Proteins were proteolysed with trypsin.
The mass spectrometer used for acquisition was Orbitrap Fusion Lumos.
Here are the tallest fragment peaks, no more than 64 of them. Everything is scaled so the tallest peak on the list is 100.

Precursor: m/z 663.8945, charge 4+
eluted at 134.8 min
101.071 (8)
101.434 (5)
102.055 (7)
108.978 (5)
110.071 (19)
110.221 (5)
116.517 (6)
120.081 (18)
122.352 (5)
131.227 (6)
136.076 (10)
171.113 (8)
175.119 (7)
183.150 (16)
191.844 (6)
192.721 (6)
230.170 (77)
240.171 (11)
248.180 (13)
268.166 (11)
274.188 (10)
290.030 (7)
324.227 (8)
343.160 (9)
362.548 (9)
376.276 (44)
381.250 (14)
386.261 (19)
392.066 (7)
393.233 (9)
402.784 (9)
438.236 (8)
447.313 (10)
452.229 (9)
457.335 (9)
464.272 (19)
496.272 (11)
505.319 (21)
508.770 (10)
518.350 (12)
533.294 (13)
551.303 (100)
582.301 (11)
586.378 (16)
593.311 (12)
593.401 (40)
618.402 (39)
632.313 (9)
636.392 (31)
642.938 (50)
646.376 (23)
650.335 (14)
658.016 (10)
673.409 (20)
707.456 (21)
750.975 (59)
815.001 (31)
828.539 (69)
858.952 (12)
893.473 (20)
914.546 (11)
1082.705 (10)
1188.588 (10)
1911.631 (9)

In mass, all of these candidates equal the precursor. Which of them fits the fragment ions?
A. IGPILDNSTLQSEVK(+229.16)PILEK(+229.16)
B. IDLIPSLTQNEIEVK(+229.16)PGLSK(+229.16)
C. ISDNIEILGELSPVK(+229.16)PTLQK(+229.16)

IGPILDNSTLQSEVK(+229.16)PILEK(+229.16), candidate A. Compare the matched b and y ions: 12 for A, 1 for B and 1 for C.

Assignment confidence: confident
What each peak is: 230.17 [cleaved tag], 828.54 [y5], 750.98 [y9++], 642.94 [y7++], 376.28 [y1], 593.40 [y6++], 618.40 [y3], 815.00 [y10++], 505.32 [y2], 707.46 [y8++], 673.41 [internal SEVK(+229.16)], 893.47 [b9-H2O], 586.38 [internal EVK(+229.16)], 381.25 [b4], 240.17 [a3], 268.17 [b3], 343.16 [internal LDN], 101.07 [Imm-Q], 324.23 [internal PIL], 171.11 [b2], 102.06 [Imm-E]